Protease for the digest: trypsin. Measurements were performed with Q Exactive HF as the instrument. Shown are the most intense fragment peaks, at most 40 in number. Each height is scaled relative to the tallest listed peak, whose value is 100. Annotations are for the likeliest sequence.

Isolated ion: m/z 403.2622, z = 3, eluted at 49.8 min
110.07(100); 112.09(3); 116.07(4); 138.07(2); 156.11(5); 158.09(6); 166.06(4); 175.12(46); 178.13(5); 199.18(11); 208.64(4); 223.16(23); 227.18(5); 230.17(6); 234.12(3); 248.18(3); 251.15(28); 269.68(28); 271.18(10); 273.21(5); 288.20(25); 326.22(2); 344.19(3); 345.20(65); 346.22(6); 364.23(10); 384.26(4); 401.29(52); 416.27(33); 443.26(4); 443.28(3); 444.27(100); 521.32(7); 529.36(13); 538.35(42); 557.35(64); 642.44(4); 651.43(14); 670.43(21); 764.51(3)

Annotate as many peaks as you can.
175.12 [y1]; 288.20 [y2]; 401.29 [y3]; 538.35 [y4]; 269.68 [y4^2]; 651.43 [y5]; 326.22 [y5^2]; 764.51 [y6]; 345.20 [b1]; 444.27 [b2]; 557.35 [b3]; 670.43 [b4]; 158.09 [y1-17]; 271.18 [y2-17]; 384.26 [y3-17]; 521.32 [y4-17]; 416.27 [a2]; 529.36 [a3]; 642.44 [a4]; 199.18 [internal IL-28]; 223.16 [internal LH-28]; 227.18 [internal IL]; 251.15 [internal LH]; 364.23 [internal ILH]; 110.07 [H immonium]; 112.09 [R-17 immonium]; 230.17 [cleaved tag]

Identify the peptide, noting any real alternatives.
[TMT6plex]-DVILHIIR
Confidence: very strong, 99%

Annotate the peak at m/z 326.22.
What appears at m/z 326.22 is y5^2, namely the last 5 residues (LHIIR), charge 2+.

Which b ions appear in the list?
b1, b2, b3 and b4.

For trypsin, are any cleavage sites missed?
No missed cleavages.